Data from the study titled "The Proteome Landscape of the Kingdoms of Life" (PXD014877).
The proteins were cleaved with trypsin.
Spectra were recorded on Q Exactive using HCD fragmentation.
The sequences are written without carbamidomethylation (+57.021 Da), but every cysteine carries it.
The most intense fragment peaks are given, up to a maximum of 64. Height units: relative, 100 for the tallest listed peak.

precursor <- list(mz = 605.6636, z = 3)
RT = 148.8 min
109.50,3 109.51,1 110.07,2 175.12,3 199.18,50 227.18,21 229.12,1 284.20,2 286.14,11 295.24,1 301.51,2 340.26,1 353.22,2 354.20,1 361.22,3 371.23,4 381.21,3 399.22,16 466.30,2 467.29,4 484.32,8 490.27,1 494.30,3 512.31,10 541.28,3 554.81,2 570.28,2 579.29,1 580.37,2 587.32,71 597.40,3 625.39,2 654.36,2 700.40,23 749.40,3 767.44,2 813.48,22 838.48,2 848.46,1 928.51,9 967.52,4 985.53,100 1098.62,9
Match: EAHQLVAVEALIHAADK
Confidence in the match: highly likely
Also possible: none close
Mods: none | Precursor mass error: +0.2 ppm | Backbone bonds with an ion: 7 of 16 | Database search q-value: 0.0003 | Protein: Protein unc-45 homolog A (UNC45A, A0A1D5P9T4) | Species: Gallus gallus | Observed mass: 1813.969 Da | Residues whose order the peaks leave open: E1-L5, V6-A7, H13-K17
Peak assignments:
- y5, 541.28
- y6, 654.36
- y7, 767.44
- y8, 838.48
- y9, 967.52
- b5, 579.29
- b7, 749.40
- b8, 848.46
- immonium H, 110.07
Likely also present: LLGDLLPESVR (2+), giving y1 175.12, b2 227.18, b3 284.20, y3 361.22, b4 399.22, b5 512.31, y5 587.32, b6 625.39, y6 700.40, y7 813.48, y8 928.51, y9 985.53, y10 1098.62